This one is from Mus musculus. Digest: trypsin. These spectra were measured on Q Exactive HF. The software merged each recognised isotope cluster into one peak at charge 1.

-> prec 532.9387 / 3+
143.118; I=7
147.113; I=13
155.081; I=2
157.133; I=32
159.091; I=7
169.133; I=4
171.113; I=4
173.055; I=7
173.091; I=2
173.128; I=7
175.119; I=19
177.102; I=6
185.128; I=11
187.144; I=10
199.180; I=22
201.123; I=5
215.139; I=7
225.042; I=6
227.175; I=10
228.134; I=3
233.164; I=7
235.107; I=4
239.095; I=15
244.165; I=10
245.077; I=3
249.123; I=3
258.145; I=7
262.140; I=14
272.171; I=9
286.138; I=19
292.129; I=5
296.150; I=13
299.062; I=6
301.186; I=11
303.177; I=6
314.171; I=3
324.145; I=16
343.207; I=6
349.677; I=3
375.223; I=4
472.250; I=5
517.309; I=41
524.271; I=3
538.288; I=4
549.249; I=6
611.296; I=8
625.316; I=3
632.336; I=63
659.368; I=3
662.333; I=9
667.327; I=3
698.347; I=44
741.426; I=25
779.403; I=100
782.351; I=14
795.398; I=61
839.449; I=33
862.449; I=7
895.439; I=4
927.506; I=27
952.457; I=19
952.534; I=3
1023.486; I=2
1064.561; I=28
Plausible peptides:
#1 AIEFLNNPPEEAPR: 0.99
PTMs: none | Chemical formula: C71H109N19O23 | Precursor mass error: -0.1 ppm | Intensity explained: 23% | Backbone bonds with an ion: 9 of 13 | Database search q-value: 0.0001 | Order taken from the database: A1-I2, F4-L5, P9-E10
Marked peaks:
143.118; I=7 <?>
147.113; I=13 <?>
155.081; I=2 <?>
157.133; I=32 <a2>
159.091; I=7 <?>
169.133; I=4 <?>
171.113; I=4 <?>
173.055; I=7 <?>
173.091; I=2 <?>
173.128; I=7 <?>
175.119; I=19 <y1>
177.102; I=6 <?>
185.128; I=11 <b2>
187.144; I=10 <?>
199.180; I=22 <?>
201.123; I=5 <?>
215.139; I=7 <?>
225.042; I=6 <?>
227.175; I=10 <?>
228.134; I=3 <?>
233.164; I=7 <?>
235.107; I=4 <?>
239.095; I=15 <?>
244.165; I=10 <?>
245.077; I=3 <?>
249.123; I=3 <?>
258.145; I=7 <?>
262.140; I=14 <?>
272.171; I=9 <y2>
286.138; I=19 <?>
292.129; I=5 <?>
296.150; I=13 <?>
299.062; I=6 <?>
301.186; I=11 <?>
303.177; I=6 <?>
314.171; I=3 <b3>
324.145; I=16 <?>
343.207; I=6 <y3>
349.677; I=3 <y6^2>
375.223; I=4 <?>
472.250; I=5 <y4>
517.309; I=41 <?>
524.271; I=3 <?>
538.288; I=4 <?>
549.249; I=6 <?>
611.296; I=8 <?>
625.316; I=3 <?>
632.336; I=63 <?>
659.368; I=3 <?>
662.333; I=9 <?>
667.327; I=3 <?>
698.347; I=44 <y6>
741.426; I=25 <?>
779.403; I=100 <?>
782.351; I=14 <?>
795.398; I=61 <y7>
839.449; I=33 <?>
862.449; I=7 <?>
895.439; I=4 <?>
927.506; I=27 <?>
952.457; I=19 <?>
952.534; I=3 <?>
1023.486; I=2 <y9>
1064.561; I=28 <?>